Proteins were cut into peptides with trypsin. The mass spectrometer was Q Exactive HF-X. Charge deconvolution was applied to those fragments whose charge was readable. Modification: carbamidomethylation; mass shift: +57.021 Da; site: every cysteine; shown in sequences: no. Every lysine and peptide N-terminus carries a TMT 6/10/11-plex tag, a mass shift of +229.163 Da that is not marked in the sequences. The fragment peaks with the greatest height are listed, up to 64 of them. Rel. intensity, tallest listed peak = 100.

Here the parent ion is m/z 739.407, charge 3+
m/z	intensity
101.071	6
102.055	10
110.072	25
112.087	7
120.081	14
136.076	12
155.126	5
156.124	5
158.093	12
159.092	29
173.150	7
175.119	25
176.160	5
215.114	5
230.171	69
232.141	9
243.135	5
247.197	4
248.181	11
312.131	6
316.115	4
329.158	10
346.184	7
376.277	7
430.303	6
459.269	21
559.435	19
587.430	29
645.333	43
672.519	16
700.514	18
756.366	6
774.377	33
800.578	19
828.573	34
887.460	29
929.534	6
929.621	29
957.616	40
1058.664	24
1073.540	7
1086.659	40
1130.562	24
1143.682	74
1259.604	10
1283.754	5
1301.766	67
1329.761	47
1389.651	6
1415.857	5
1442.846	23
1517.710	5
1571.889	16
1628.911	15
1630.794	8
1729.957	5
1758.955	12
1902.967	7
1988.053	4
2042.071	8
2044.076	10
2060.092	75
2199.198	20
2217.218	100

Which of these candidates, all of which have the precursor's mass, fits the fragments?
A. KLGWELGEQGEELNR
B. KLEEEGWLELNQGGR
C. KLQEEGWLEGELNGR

Selected: C, KLQEEGWLEGELNGR. Matched b and y ion counts: 4 for A, 5 for B and 20 for C.

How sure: 99%
Ion assignments: Imm-Q 101.071 | Imm-E 102.055 | Imm-R-NH3 112.087 | y1-NH3 158.093 | Imm-W 159.092 | y1 175.119 | y2-NH3 215.114 | intact tag 230.171 | y2 232.141 | int LE 243.135 | int EEG 316.115 | y3-NH3 329.158 | y3 346.184 | y4 459.269 | a1 559.435 | b1 587.430 | y6 645.333 | a2 672.519 | b2 700.514 | y7-H2O 756.366 | y7 774.377 | a3 800.578 | b3 828.573 | y8 887.460 | a4 929.621 | b4 957.616 | a5 1058.664 | y9 1073.540 | b5 1086.659 | y10 1130.562 | b6 1143.682 | y11 1259.604 | a7 1301.766 | b7 1329.761 | b8 1442.846 | b9 1571.889 | b10 1628.911